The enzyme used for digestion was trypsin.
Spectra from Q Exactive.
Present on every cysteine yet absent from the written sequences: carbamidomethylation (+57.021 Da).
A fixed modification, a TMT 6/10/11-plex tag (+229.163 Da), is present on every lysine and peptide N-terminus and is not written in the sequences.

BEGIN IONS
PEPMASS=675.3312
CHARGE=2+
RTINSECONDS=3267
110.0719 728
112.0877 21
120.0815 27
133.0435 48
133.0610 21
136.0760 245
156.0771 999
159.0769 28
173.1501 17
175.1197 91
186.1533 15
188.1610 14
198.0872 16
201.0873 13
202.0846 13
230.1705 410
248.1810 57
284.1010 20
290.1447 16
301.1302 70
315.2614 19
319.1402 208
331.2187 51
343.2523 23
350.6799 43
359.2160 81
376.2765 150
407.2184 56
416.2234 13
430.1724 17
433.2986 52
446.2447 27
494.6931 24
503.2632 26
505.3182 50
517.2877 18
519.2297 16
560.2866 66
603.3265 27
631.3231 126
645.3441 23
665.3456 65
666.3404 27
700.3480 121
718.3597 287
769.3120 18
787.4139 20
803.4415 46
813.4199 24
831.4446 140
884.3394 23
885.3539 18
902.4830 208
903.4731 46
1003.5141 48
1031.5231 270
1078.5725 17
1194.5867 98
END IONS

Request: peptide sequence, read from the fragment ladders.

Precursor m/z 675.3312 at 2+ works out to 1348.648 Da neutral mass.

Series: y; read from: C-terminus; start: water plus a proton (19.018):
y1 156.0771: +137.0593 = H
y2 319.1402: +163.0631 = Y
y4 519.2297: +200.0895 = a mass that would fit A + E
Mass difference, last y ion to MH+: 830.43 = a stretch that the mass alone does not identify

With a proton (1.007) as the starting point, the b ladder from the N-terminus reads:
b1 359.2160: +358.2087 = E with the terminal +229.16
b2 446.2447: +87.0287 = S
b3 503.2632: +57.0185 = G
b4 560.2866: +57.0234 = G
b5 631.3231: +71.0365 = A
b6 718.3597: +87.0366 = S
b7 831.4446: +113.0849 = L/I
b8 902.4830: +71.0384 = A
b9 1031.5231: +129.0401 = E
b10 1194.5867: +163.0636 = Y
Subtracting water and the last b ion from MH+: 137.06 = H

Sequence matched: ESGGASLAEYH (theoretical mass 1348.646 Da). The mass differences alone cannot distinguish L from I.

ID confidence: 99%
Annotation: {"y1": 156.0771, "y2": 319.1402, "y4": 519.2297, "b1": 359.2160, "b2": 446.2447, "b3": 503.2632, "b4": 560.2866, "b5": 631.3231, "b6": 718.3597, "b7": 831.4446, "b8": 902.4830, "b9": 1031.5231, "b10": 1194.5867, "y2-H2O": 301.1302, "y3-H2O": 430.1724, "b6-H2O": 700.3480, "b7-H2O": 813.4199, "a1": 331.2187, "internal AS": 159.0769, "internal AE": 201.0873, "internal SGG": 202.0846, "Imm-H": 110.0719, "Imm-Y": 136.0760, "intact tag": 230.1705}